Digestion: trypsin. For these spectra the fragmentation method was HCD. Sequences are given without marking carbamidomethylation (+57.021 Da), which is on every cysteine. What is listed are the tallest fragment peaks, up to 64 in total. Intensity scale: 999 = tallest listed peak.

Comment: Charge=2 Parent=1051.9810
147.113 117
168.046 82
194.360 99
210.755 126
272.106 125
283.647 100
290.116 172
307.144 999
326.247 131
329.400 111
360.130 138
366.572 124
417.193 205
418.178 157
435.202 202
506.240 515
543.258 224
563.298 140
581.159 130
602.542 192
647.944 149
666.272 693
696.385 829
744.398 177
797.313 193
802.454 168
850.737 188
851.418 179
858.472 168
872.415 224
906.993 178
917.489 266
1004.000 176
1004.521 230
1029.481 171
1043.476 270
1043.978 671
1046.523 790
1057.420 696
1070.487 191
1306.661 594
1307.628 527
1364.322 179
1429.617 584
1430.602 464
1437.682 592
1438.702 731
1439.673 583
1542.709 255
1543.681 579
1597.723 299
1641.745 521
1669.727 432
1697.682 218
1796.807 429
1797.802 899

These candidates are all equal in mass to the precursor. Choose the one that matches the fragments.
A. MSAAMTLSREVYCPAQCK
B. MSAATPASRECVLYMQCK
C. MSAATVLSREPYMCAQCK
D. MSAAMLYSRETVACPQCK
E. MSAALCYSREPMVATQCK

C, peptide MSAATVLSREPYMCAQCK.

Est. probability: 99%
Fragment ions: 147.113 = y1 | 272.106 = b3-H2O | 290.116 = b3 | 307.144 = y2 | 417.193 = y3-H2O | 418.178 = y3-NH3 | 435.202 = y3 | 506.240 = y4 | 543.258 = b6-H2O | 563.298 = b11-H2O^2 | 666.272 = y5 | 797.313 = y6 | 917.489 = b9 | 1043.476 = precursor-NH3^2 | 1046.523 = b10 | 1057.420 = y8 | 1306.661 = b12 | 1429.617 = y11 | 1437.682 = b13 | 1542.709 = y12 | 1597.723 = b14 | 1641.745 = y13 | 1796.807 = b16 | 1797.802 = b16 isotope